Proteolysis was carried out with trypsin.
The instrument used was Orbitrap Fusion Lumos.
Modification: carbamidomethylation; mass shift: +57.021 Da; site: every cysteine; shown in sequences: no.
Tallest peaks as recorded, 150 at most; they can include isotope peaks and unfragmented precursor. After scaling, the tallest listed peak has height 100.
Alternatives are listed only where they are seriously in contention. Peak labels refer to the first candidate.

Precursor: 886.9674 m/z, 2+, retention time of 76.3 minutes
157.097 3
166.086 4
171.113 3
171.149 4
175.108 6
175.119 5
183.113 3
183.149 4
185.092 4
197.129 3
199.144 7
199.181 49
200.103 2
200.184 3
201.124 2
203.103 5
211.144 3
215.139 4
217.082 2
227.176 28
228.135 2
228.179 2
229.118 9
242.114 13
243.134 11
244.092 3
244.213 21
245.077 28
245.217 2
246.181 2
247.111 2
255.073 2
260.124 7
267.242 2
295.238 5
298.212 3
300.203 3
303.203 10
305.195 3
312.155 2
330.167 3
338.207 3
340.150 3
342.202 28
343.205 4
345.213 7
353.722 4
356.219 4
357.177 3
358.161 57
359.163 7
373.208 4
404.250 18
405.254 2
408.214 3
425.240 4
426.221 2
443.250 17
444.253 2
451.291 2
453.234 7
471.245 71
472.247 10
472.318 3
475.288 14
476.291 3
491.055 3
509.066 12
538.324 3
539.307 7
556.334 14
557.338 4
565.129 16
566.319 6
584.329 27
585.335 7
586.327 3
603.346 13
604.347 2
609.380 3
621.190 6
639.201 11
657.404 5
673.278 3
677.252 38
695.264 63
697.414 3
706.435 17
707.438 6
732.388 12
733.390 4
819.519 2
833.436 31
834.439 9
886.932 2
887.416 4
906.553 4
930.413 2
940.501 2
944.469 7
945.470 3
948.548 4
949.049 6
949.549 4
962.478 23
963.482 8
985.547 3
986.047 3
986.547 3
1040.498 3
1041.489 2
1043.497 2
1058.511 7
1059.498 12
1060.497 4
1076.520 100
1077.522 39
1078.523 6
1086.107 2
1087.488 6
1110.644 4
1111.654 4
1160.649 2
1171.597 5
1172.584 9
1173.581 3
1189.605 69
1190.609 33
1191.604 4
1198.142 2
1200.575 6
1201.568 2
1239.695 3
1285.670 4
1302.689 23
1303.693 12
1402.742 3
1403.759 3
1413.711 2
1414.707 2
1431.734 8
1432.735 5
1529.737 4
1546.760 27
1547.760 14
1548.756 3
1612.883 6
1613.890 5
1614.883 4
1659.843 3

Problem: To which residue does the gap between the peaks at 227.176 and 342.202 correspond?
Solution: The step is 115.026; aspartate (D) has residue mass 115.027 and matches it.

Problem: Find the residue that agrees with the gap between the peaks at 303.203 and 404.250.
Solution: Observed 101.047, residue mass 101.048, matched to threonine (T).

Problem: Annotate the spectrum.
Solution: 246.181 is y2+ +VK, 303.203 is y3+ +G, 404.250 is y4+ +T, 475.288 is y5+ +A, 603.346 is y6+ +Q, 732.388 is y7+ +E, 833.436 is y8+ +T, 962.478 is y9+ +E, 1076.520 is y10+ +N, 1189.605 is y11+ +I, 1302.689 is y12+ +L, 1431.734 is y13+ +E, 1546.760 is y14+ +D, 1659.843 is y15+ +L, 227.176 is b2+ +IL, 342.202 is b3+ +D, 471.245 is b4+ +E, 584.329 is b5+ +L, 697.414 is b6+ +I, 940.501 is b8+ +NE, 408.214 is y8-H2O++, 944.469 is y9-H2O+, 1058.511 is y10-H2O+, 1059.498 is y10-NH3+, 1171.597 is y11-H2O+, 1172.584 is y11-NH3+, 1285.670 is y12-NH3+, 1413.711 is y13-H2O+, 1529.737 is y14-NH3+, 453.234 is b4-H2O+, 566.319 is b5-H2O+, 199.181 is a2+, 443.250 is a4+, 556.334 is a5+, 157.097 is internal-GV, 200.103 is internal-QA, 201.124 is internal-LD-CO, 215.139 is internal-EL-CO, 217.082 is internal-DE-CO, 228.135 is internal-IN, 229.118 is internal-LD, 243.134 is internal-EL, 244.092 is internal-NE, 245.077 is internal-DE, 338.207 is internal-ELI-H2O, 340.150 is internal-LDE-H2O, 356.219 is internal-ELI, 357.177 is internal-INE, 358.161 is internal-LDE, 200.184 is a2+ 13C, 228.179 is b2+ 13C, 343.205 is b3+ 13C, 359.163 is internal-LDE 13C, 405.254 is y4+ 13C, 444.253 is a4+ 13C, 472.247 is b4+ 13C, 476.291 is y5+ 13C, 557.338 is a5+ 13C, 585.335 is b5+ 13C, 604.347 is y6+ 13C, 733.390 is y7+ 13C, 834.439 is y8+ 13C, 945.470 is y9-H2O+ 13C, 963.482 is y9+ 13C, 1060.497 is y10-NH3+ 13C, 1077.522 is y10+ 13C, 1078.523 is y10+ 13C2, 1173.581 is y11-NH3+ 13C, 1190.609 is y11+ 13C, 1191.604 is y11+ 13C2, 1303.693 is y12+ 13C, 1414.707 is y13-H2O+ 13C, 1432.735 is y13+ 13C, 1547.760 is y14+ 13C, 1548.756 is y14+ 13C2

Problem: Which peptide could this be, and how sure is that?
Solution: ILDELINETEQATGVK - 0.99

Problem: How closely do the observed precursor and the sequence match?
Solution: Calculation gives m/z 886.9675, hence an error of -0.1 ppm.

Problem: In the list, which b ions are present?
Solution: b2, b3, b4, b5, b6 and b8.

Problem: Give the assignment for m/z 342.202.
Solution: mz=342.202; ion=b3+; description=the first 3 residues (ILD), charge 1+